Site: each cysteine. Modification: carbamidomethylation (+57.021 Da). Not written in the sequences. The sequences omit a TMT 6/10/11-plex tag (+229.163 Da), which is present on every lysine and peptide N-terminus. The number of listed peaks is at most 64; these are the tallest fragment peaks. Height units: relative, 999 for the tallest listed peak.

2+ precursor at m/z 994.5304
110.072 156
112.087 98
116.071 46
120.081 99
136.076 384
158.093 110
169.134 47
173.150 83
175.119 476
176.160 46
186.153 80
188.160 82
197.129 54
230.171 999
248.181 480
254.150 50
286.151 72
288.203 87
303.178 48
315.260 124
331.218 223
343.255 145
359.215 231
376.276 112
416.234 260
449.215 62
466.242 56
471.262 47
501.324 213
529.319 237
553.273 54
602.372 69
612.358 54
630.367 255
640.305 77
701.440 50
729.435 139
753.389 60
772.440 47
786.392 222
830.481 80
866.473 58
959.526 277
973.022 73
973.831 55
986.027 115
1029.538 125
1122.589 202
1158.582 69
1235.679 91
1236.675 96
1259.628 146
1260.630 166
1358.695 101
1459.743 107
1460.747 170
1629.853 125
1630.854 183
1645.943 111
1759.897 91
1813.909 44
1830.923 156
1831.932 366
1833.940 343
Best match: EGLTVTEYIISSYGAR [99%]
Mods: only the fixed ones; Formula: C86[13C]4H143N20[15N]O29; Precursor mass error: -0.1 ppm; Bond coverage: 14 of 15; Precursor neutral mass: 1987.046 Da; Order not shown by the fragments: G14-A15
Peak assignments: y1 +R = 175.119, y3 +GA = 303.178, y4 +Y = 466.242, y5 +S = 553.273, y6 +S = 640.305, y7 +I = 753.389, y8 +I = 866.473, y9 +Y = 1029.538, y10 +E = 1158.582, y11 +T = 1259.628, y12 +V = 1358.695, y13 +T = 1459.743, y15 +GL = 1629.853, b1 +E = 359.215, b2 +G = 416.234, b3 +L = 529.319, b4 +T = 630.367, b5 +V = 729.435, b6 +T = 830.481, b7 +E = 959.526, b8 +Y = 1122.589, b9 +I = 1235.679, y1-NH3 = 158.093, y3-NH3 = 286.151, y4-NH3 = 449.215, b4-H2O = 612.358, a1 = 331.218, a3 = 501.324, a4 = 602.372, a5 = 701.440, precursor-NH3^2 = 986.027, imm. R-NH3 = 112.087, imm. Y = 136.076, whole tag = 230.171, b9 isotope = 1236.675, y11 isotope = 1260.630, y13 isotope = 1460.747, y15 isotope = 1630.854

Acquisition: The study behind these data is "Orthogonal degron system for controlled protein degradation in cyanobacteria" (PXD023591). Source organism: Synechococcus elongatus PCC 7942 = FACHB-805. Acetone precipitation, TFE-assisted reduction/alkylation, trypsin/LysC digestion, C18 StageTip cleanup, TMT labelling and pooling; nanoLC C18 125-min gradient on Q Exactive HF-X, top-15 HCD DDA. Sample details: strain: PCC 7942; method: TMT labelling, nanoLC-MS/MS Q Exactive HF-X, HCD DDA; mixed conditions: uninduced, 2 h induced, 4 h induced degron system (3 replicates each). enzyme=trypsin.